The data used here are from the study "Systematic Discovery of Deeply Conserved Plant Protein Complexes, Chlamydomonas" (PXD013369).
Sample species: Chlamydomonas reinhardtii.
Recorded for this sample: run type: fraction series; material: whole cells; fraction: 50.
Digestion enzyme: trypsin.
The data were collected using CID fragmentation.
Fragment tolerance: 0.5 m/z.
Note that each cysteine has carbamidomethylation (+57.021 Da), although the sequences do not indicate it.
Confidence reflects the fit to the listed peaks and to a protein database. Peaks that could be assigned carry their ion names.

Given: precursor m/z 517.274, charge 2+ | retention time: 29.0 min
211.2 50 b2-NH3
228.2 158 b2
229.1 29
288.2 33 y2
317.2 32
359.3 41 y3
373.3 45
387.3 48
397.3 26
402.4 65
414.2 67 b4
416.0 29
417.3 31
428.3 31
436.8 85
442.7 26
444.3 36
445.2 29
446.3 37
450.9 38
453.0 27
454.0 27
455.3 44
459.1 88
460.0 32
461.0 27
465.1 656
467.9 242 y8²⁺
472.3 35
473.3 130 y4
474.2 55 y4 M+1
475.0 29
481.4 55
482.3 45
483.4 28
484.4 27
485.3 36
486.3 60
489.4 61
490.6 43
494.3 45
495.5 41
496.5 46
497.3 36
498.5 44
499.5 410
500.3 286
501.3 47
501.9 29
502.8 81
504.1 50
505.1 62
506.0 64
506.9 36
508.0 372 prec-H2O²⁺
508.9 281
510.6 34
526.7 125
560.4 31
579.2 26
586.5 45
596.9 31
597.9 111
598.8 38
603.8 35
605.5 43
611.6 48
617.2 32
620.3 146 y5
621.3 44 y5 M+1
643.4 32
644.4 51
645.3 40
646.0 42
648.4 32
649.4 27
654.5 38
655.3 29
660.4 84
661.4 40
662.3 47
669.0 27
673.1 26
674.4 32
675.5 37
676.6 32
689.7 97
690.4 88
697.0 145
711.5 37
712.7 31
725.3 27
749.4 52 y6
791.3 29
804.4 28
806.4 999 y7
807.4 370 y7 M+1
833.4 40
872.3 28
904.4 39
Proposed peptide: VQGEFNALR (firm, 99%)
Intensity explained: 34%
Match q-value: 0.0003
Protein: starch synthase (CHLRE_13g579598v5, A0A2K3D094)